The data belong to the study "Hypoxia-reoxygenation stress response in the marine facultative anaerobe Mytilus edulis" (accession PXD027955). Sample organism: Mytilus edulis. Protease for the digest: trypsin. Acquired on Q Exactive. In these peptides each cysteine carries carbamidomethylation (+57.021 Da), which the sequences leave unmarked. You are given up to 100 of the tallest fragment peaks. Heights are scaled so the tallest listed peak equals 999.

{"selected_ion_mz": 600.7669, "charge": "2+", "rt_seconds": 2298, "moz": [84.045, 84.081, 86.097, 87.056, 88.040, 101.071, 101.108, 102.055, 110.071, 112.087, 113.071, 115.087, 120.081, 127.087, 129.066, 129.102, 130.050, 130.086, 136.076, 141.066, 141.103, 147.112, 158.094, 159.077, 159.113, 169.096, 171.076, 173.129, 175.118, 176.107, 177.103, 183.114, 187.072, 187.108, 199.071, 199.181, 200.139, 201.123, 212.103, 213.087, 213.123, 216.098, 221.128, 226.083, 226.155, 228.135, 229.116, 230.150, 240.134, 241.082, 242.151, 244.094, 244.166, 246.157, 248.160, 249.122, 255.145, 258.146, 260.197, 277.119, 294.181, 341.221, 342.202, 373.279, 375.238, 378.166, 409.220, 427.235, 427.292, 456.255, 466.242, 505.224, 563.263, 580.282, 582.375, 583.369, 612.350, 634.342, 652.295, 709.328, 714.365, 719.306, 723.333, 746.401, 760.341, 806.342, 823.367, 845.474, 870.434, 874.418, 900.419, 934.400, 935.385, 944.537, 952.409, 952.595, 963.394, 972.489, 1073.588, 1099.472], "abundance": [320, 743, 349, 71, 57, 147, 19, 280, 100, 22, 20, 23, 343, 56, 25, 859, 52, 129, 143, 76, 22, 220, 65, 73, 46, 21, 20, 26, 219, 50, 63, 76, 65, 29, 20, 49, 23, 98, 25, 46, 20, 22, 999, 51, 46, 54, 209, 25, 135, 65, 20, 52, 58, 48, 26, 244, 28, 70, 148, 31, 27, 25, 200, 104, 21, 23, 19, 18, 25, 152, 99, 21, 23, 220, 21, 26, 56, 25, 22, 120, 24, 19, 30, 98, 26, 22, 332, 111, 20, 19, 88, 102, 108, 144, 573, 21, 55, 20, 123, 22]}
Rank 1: TFENENGYAR
Posterior probability: 0.99
Chemical formula: C51H73N15O19 | Calculated monoisotopic mass: 1199.5207 Da | Precursor error: -1.2 ppm | Share of listed intensity explained: 41% | Cleavages seen: 9 of 9 | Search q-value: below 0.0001
Ions assigned: 84.045 [imm. E-H2O] | 87.056 [imm. N] | 102.055 [imm. E] | 112.087 [imm. R-NH3] | 120.081 [imm. F] | 136.076 [imm. Y] | 158.094 [y1-NH3] | 175.118 [y1] | 221.128 [a2] | 246.157 [y2] | 249.122 [b2] | 378.166 [b3] | 409.220 [y3] | 466.242 [y4] | 563.263 [y5-NH3] | 580.282 [y5] | 709.328 [y6] | 806.342 [y7-NH3] | 823.367 [y7] | 934.400 [y8-H2O] | 935.385 [y8-NH3] | 952.409 [y8] | 1099.472 [y9]